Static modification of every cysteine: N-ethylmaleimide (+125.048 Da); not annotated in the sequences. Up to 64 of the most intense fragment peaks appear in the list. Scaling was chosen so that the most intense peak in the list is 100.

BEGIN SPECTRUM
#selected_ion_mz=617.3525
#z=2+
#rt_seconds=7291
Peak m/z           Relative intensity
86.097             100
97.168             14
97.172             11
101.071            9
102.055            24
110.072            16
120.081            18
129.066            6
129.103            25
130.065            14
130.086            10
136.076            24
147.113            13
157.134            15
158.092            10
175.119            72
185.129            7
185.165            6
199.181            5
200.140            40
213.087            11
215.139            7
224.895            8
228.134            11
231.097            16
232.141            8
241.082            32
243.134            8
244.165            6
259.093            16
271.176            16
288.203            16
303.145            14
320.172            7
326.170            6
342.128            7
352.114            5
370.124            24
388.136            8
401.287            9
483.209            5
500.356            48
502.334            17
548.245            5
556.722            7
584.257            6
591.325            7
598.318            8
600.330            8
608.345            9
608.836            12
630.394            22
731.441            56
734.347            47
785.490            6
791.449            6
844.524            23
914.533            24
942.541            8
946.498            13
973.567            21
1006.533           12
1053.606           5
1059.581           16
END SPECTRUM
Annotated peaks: {"175.119": "y(1) +R", "288.203": "y(2) +L", "500.356": "y(4) +LV", "785.490": "y(7) +GLD", "914.533": "y(8) +E", "320.172": "b(2) +YR", "734.347": "b(6)", "946.498": "b(8) +LV", "1059.581": "b(9) +L", "158.092": "y(1)-NH3", "271.176": "y(2)-NH3", "1053.606": "y(9)-NH3", "303.145": "b(2)-NH3", "608.345": "precursor-H2O++", "608.836": "precursor-NH3++", "86.097": "immonium L/I", "102.055": "immonium E", "136.076": "immonium Y"}
Top candidate: YREGLDLVLR, probability 98%
PTMs: none; Formula: C55H92N16O16; Theoretical neutral mass: 1232.6877 Da; Explained intensity: 43%

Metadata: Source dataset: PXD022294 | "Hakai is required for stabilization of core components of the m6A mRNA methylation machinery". Sample: Drosophila melanogaster. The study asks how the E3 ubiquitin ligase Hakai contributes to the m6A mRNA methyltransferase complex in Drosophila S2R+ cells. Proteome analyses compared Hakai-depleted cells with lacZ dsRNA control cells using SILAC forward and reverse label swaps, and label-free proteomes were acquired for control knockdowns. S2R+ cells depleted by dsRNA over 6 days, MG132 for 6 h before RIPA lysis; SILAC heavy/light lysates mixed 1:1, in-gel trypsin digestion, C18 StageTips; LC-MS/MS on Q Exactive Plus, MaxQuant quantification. Sample conditions: strain: S2R+; material: cells; genotype: control knockdown (lacZ dsRNA). The enzyme used for digestion was trypsin. Setup: Q Exactive Plus, HCD.